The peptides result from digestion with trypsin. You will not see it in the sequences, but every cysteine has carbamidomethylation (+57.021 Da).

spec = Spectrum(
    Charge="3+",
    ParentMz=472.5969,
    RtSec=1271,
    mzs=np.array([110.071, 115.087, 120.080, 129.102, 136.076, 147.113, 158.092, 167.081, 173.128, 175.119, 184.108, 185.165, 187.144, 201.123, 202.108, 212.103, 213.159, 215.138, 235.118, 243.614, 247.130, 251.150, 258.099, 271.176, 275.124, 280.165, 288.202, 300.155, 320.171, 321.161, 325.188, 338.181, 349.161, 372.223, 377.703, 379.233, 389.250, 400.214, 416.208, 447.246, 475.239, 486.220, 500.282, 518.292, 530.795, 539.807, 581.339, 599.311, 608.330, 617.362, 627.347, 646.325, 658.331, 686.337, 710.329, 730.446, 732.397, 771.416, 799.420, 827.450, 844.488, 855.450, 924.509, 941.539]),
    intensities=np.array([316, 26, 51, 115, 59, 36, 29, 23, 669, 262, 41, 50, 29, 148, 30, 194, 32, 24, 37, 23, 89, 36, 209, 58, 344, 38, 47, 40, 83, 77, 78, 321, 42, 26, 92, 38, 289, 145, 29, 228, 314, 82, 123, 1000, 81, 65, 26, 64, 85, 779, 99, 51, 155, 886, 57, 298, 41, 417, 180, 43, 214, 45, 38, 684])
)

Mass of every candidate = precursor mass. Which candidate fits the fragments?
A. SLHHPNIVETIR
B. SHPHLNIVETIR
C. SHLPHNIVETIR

A, peptide SLHHPNIVETIR.

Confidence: 0.99
Identified fragments: 110.071 [immonium H]; 158.092 [y1-NH3]; 173.128 [a2]; 175.119 [y1]; 184.108 [int(PN-CO)]; 185.165 [int(IV-CO)]; 187.144 [int(TI-CO)]; 201.123 [b2]; 212.103 [int(PN)]; 213.159 [int(IV)]; 215.138 [int(TI)]; 235.118 [int(HP)]; 247.130 [int(HH-CO)]; 251.150 [int(LH)]; 271.176 [y2-NH3]; 275.124 [int(HH)]; 288.202 [y2]; 320.171 [b3-H2O]; 325.188 [int(PNI)]; 338.181 [b3]; 349.161 [int(HPN)]; 372.223 [y3-NH3]; 389.250 [y3]; 400.214 [b7²⁺]; 447.246 [a4]; 475.239 [b4]; 486.220 [int(HHPN)]; 500.282 [y4-H2O]; 518.292 [y4]; 530.795 [y9-H2O²⁺]; 539.807 [y9²⁺]; 608.330 [y10²⁺]; 617.362 [y5]; 686.337 [b6]; 730.446 [y6]; 799.420 [b7]; 844.488 [y7]; 924.509 [y8-NH3]; 941.539 [y8]